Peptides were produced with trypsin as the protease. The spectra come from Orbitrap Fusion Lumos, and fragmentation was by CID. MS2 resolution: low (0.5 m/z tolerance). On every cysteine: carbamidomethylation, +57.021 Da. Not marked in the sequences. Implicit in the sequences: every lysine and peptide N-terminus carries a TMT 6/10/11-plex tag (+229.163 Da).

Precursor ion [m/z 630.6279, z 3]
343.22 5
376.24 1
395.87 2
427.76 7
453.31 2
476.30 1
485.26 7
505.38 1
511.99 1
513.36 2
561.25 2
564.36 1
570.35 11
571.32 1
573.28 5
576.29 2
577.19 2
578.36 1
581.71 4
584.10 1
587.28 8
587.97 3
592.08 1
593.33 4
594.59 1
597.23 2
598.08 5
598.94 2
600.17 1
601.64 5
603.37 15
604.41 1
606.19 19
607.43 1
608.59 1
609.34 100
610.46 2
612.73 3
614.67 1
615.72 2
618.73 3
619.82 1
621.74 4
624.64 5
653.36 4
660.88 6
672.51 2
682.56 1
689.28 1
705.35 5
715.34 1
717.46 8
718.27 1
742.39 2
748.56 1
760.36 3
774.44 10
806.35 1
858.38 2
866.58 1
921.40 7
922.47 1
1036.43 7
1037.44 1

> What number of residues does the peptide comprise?
16 residues long.

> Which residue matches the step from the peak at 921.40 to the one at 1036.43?
Delta = 115.03; match: aspartate (D) (residue mass 115.03).

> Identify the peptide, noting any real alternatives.
GGTMETDDHM[Oxidation]GGIPAR
Match confidence: 0.99

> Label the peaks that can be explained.
- y6, 570.35
- y7, 717.46
- b9++, 587.28
- y9++, 485.26
- b7, 921.40
- b8, 1036.43
- y8++, 427.76
- b10++, 660.88
- y3, 343.22
- b5, 705.35
- y11++, 593.33
- b15++, 858.38
- y6 M+1, 571.32
- y7 M+1, 718.27
- b8 M+1, 1037.44
- b7 M+1, 922.47

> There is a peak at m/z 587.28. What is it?
The ion b9++ accounts for m/z 587.28: the first 9 residues (GGTMETDDH), charge 2+.

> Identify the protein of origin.
Phosphatidylinositol 4-phosphate 5-kinase type-1 alpha (PIP5K1A, Q99755), residues 374 to 389; number of other genes with the same peptide: 1.

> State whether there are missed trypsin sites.
Count: 0.

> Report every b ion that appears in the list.
b5, b7, b8, b9, b10 and b15.